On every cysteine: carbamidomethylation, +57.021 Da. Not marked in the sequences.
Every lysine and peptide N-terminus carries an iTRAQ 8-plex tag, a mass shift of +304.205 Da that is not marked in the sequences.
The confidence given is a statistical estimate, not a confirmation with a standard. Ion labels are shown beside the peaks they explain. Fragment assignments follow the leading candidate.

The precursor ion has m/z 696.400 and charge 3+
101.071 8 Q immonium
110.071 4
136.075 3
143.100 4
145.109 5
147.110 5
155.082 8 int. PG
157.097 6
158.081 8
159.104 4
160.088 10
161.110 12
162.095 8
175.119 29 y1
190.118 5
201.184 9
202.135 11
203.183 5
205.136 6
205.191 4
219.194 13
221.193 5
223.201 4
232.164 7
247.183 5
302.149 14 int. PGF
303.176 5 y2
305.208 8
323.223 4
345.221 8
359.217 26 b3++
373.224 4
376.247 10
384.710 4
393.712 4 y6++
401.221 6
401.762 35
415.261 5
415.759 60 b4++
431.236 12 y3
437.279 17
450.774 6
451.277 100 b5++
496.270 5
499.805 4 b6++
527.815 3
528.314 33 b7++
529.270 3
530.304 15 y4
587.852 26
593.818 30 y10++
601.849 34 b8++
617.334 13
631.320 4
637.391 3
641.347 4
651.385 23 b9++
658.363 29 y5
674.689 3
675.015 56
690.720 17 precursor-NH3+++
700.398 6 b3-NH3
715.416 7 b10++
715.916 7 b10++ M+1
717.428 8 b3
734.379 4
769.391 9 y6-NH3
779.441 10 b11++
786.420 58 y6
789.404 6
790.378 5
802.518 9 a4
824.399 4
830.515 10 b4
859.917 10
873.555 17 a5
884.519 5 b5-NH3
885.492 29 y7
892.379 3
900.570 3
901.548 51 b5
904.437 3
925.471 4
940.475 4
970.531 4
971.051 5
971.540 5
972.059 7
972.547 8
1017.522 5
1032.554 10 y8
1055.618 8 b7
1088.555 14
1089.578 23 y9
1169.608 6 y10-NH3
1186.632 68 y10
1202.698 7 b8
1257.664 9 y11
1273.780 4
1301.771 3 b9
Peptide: RQQLAPGFVQQVQQR
Reliability: firm, 99%
PTMs: only the fixed ones
Monoisotopic mass: 2086.1703 Da
Explained intensity: 63%
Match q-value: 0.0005
Neutral mass: 2086.178 Da
Order not fixed by the main ion series: R1-Q3

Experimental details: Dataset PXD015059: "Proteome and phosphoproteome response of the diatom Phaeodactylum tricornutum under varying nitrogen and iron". Sample source (organism): Phaeodactylum tricornutum. Experimental condition: material: cells. Digestion protease: trypsin. Source instrument: LTQ Orbitrap Velos.